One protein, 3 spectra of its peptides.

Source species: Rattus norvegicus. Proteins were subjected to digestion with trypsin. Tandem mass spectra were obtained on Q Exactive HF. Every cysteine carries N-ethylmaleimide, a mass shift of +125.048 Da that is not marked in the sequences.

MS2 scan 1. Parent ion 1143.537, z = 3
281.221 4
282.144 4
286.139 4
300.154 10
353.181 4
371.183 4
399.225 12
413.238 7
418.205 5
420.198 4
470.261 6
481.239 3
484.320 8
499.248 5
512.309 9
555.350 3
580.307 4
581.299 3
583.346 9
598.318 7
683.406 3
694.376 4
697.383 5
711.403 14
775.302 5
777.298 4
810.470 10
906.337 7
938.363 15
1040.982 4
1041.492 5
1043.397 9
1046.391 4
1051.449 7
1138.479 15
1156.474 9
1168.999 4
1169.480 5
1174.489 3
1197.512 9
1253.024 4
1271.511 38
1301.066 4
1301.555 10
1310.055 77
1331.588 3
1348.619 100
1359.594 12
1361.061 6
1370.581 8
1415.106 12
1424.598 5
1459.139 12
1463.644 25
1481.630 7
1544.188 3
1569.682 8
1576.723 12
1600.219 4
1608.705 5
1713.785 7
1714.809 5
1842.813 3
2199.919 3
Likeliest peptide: LVEGLAQVPQGHCEEHLDPLSIYCEQDR - 99%
Interpreted peaks: int(EGL-H2O) (282.144); int(VEG) (286.139); int(EGL) (300.154); b4+ (399.225); y3+ (418.205); int(PQGH) (420.198); b5+ (512.309); a6+ (555.350); b6+ (583.346); a7+ (683.406); b7-NH3+ (694.376); b7+ (711.403); y5+ (775.302); int(PQGHCE) (777.298); b8+ (810.470); y6+ (938.363); b18++ (1040.982); b18++ isotope (1041.492); y7+ (1051.449); y8+ (1138.479); y17++ (1168.999); y18++ (1197.512); y19-NH3++ (1253.024); y20-H2O++ (1301.066); y20-NH3++ (1301.555); y20++ (1310.055); y10-NH3+ (1331.588); y10+ (1348.619); y21++ (1359.594); y22-NH3++ (1415.106); y23++ (1459.139); y11+ (1463.644); y25++ (1544.188); y12+ (1576.723); y26-NH3++ (1600.219); y26++ (1608.705); y13+ (1713.785); y14+ (1842.813); y16+ (2199.919)

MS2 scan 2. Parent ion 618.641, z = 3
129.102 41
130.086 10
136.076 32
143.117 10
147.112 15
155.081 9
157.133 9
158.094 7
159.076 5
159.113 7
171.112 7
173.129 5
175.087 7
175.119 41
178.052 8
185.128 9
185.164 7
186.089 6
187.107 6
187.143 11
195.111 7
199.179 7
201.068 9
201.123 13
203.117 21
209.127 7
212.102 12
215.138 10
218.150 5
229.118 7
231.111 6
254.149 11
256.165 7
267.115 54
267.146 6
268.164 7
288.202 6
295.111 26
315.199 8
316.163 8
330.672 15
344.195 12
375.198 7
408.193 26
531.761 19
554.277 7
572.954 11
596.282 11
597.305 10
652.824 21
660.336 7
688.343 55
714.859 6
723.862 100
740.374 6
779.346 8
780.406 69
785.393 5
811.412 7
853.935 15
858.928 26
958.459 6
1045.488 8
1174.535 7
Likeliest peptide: M[Oxidation]FLAALESSLDREAER - 99%
Interpreted peaks: int(LA-CO) (157.133); y1-NH3+ (158.094); int(SL-CO) (173.129); y1+ (175.119); int(LA) (185.128); int(SL) (201.123); int(LD) (229.118); b2-CH4SO+ (231.111); int(LAA) (256.165); a2+ (267.115); b2+ (295.111); y5++ (330.672); b3-CH4SO+ (344.195); y3+ (375.198); b3+ (408.193); y9++ (531.761); y10++ (596.282); precursor-CH4SO+++ (597.305); y11++ (652.824); y5+ (660.336); y12++ (688.343); y13-H2O++ (714.859); y13++ (723.862); y14++ (780.406); y15++ (853.935); y8-NH3+ (958.459); y9-NH3+ (1045.488); y10-NH3+ (1174.535)

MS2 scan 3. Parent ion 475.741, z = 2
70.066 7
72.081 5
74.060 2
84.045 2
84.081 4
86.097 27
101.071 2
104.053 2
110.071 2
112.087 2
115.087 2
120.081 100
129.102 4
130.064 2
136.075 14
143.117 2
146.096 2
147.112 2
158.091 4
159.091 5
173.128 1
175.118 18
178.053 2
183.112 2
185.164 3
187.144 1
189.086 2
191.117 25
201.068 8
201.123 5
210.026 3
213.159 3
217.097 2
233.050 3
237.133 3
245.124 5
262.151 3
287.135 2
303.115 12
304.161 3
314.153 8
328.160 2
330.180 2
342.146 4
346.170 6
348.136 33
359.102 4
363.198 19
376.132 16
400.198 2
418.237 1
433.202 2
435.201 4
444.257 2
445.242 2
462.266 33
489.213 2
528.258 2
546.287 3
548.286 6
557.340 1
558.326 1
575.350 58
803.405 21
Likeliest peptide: FCLVTSR - 99%
Interpreted peaks: imm V (72.081); imm T (74.060); imm L/I (86.097); imm R-NH3 (112.087); imm F (120.081); y1-NH3+ (158.091); int(VT-CO) (173.128); y1+ (175.118); int(VT-H2O) (183.112); int(LV-CO) (185.164); int(TS) (189.086); int(VT) (201.123); int(LV) (213.159); y2-NH3+ (245.124); y2+ (262.151); int(CL-CO) (314.153); int(CL) (342.146); y3-NH3+ (346.170); a2+ (348.136); y3+ (363.198); b2+ (376.132); y4-H2O+ (444.257); y4-NH3+ (445.242); y4+ (462.266); b3+ (489.213); y5-H2O+ (557.340); y5-NH3+ (558.326); y5+ (575.350); y6+ (803.405)

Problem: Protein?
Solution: Tripartite motif-containing protein 72 (Trim72, A0JPQ4).

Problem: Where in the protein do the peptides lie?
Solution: LVEGLAQVPQGHCEEHLDPLSIYCEQDR (74-101), MFLAALESSLDREAER (181-196), FCLVTSR (241-247).

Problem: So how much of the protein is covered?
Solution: Covered residues: 51/477 (11%).